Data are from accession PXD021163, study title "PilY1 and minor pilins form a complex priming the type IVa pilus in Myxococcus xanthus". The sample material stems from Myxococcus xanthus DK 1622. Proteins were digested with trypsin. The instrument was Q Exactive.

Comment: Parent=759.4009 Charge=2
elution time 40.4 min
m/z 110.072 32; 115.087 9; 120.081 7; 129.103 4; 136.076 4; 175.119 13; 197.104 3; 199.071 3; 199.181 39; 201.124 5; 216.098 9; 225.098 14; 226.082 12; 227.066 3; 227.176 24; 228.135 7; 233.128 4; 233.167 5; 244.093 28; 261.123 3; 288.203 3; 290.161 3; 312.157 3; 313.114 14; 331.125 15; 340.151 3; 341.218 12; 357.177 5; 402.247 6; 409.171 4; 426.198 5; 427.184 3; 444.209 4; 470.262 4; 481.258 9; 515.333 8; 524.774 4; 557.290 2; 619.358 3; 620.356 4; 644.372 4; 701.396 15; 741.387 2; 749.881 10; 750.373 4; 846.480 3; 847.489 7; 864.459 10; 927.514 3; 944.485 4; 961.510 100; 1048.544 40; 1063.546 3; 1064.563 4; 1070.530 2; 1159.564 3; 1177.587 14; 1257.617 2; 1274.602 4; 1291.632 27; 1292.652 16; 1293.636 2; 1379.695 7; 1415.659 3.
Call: LLNESPYGELNLR
Assignment confidence: 0.99
Not ruled out: none close
Chemical formula: C67H108N18O22; Theoretical neutral mass: 1516.7886 Da; Matched intensity: 71%; Protein: Alginate export domain-containing protein (MXAN_5375, Q1D1E8); Taxon: Myxococcus xanthus; Observed mass: 1516.787 Da; Residues the ladder does not order: none
Annotation: 136.076: imm Y; 175.119: y1; 199.181: a2; 216.098: NE-28 internal; 226.082: NE-18 internal; 227.176: b2; 228.135: LN internal; 233.128: PY-28 internal; 244.093: NE internal; 261.123: PY internal; 288.203: y2; 313.114: NES-18 internal; 331.125: NES internal; 341.218: b3; 357.177: LNE internal; 402.247: y3; 444.209: LNES internal; 470.262: b4; 481.258: y8^2; 515.333: y4; 524.774: y9^2; 557.290: b5; 644.372: y5; 701.396: y6; 864.459: y7; 944.485: y8-17; 961.510: y8; 1048.544: y9; 1177.587: y10; 1274.602: y11-17; 1291.632: y11